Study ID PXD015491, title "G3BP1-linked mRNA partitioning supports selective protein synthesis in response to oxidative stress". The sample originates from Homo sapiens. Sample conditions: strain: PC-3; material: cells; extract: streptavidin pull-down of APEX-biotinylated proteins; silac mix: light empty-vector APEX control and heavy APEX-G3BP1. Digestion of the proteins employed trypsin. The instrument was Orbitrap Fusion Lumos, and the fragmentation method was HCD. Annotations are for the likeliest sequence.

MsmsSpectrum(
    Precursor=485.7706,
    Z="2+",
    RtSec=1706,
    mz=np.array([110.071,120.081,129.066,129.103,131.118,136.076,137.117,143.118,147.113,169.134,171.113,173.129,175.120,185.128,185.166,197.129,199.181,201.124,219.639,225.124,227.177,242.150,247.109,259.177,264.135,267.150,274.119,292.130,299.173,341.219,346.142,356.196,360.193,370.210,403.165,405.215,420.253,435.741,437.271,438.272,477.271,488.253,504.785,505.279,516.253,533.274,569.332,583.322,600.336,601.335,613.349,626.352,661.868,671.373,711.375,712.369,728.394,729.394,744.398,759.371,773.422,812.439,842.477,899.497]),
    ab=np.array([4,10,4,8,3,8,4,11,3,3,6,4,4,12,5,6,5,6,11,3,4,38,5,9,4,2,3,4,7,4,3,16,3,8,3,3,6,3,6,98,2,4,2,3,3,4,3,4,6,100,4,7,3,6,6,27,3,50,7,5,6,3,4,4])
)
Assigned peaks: 129.066: internal-AG, 136.076: immonium Y, 143.118: internal-VA-CO, 171.113: internal-VA, 173.129: internal-TV-CO, 185.128: y1, 201.124: internal-TV, 219.639: b4(2+), 225.124: y2-NH3, 242.150: y2, 292.130: internal-AGY, 356.196: b7-H2O(2+), 405.215: y3, 438.272: b4, 516.253: y5-NH3, 533.274: y5, 711.375: b7-H2O, 712.369: b7-NH3, 729.394: b7, 899.497: y8
Putative IDs:
1) AR[Label:13C(6)15N(4)]TVAGYGR[Label:13C(6)15N(4)]	possible, 50%
2) something unlisted	possible, 50%
Precursor neutral mass: 969.527 Da